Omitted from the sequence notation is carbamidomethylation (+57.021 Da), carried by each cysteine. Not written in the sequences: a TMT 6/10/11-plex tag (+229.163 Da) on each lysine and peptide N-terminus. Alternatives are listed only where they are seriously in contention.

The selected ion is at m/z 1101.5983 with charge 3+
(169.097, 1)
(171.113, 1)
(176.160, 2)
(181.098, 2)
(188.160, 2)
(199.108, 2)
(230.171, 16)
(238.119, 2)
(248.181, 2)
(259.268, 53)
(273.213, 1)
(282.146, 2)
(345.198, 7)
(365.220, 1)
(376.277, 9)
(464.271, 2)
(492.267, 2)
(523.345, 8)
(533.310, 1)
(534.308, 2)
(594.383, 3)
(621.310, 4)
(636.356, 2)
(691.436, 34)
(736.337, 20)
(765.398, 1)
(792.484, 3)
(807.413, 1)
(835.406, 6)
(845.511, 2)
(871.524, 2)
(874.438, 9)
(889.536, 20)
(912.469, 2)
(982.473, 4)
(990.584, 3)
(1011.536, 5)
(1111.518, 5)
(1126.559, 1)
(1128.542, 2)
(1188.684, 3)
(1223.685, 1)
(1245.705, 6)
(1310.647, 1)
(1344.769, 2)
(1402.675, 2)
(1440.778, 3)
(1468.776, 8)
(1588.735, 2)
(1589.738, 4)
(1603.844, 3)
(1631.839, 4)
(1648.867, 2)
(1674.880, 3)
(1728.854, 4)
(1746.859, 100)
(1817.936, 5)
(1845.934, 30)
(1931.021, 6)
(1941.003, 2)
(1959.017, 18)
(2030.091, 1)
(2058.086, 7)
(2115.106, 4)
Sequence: DFEDVFEKYDVIVGPTTPTPAFK
Match confidence: 99%
Also possible: none found
Elemental formula: C147[13C]12H239N28[15N]3O44
Theoretical neutral mass: 3301.7731 Da
Intensity explained: 78%
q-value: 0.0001
From protein: Glutamyl-tRNA(Gln) amidotransferase subunit A (gatA, O06491)
Peak labels:
(169.097, 1) PA internal
(171.113, 1) PT-CO internal
(176.160, 2) ?
(181.098, 2) PT-H2O internal
(188.160, 2) ?
(199.108, 2) PT internal
(230.171, 16) intact tag
(238.119, 2) ?
(248.181, 2) ?
(259.268, 53) ?
(273.213, 1) ?
(282.146, 2) ?
(345.198, 7) b1
(365.220, 1) ?
(376.277, 9) y1
(464.271, 2) a2
(492.267, 2) b2
(523.345, 8) y2
(533.310, 1) ?
(534.308, 2) ?
(594.383, 3) y3
(621.310, 4) b3
(636.356, 2) KYD internal
(691.436, 34) y4
(736.337, 20) b4
(765.398, 1) EKYD internal
(792.484, 3) y5
(807.413, 1) b9-H2O^2
(835.406, 6) b5
(845.511, 2) ?
(871.524, 2) y6-H2O
(874.438, 9) ?
(889.536, 20) y6
(912.469, 2) ?
(982.473, 4) b6
(990.584, 3) y7
(1011.536, 5) ?
(1111.518, 5) b7
(1126.559, 1) ?
(1128.542, 2) ?
(1188.684, 3) y9
(1223.685, 1) ?
(1245.705, 6) y10
(1310.647, 1) ?
(1344.769, 2) y11
(1402.675, 2) ?
(1440.778, 3) a8
(1468.776, 8) b8
(1588.735, 2) ?
(1589.738, 4) ?
(1603.844, 3) a9
(1631.839, 4) b9
(1648.867, 2) ?
(1674.880, 3) ?
(1728.854, 4) b10-H2O
(1746.859, 100) b10
(1817.936, 5) a11
(1845.934, 30) b11
(1931.021, 6) a12
(1941.003, 2) b12-H2O
(1959.017, 18) b12
(2030.091, 1) a13
(2058.086, 7) b13
(2115.106, 4) b14

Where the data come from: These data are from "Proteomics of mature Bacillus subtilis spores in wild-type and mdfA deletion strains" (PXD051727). This sample is of Bacillus subtilis PY79 origin. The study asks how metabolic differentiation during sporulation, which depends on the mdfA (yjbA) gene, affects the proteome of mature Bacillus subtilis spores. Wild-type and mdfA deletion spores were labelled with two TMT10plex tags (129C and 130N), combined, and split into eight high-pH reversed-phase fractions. Recorded for this sample: strain: PY79; material: mature spores; extract: high pH reversed-phase peptide fraction; fraction: 5. Digestion enzyme: trypsin. The data come from Orbitrap Fusion.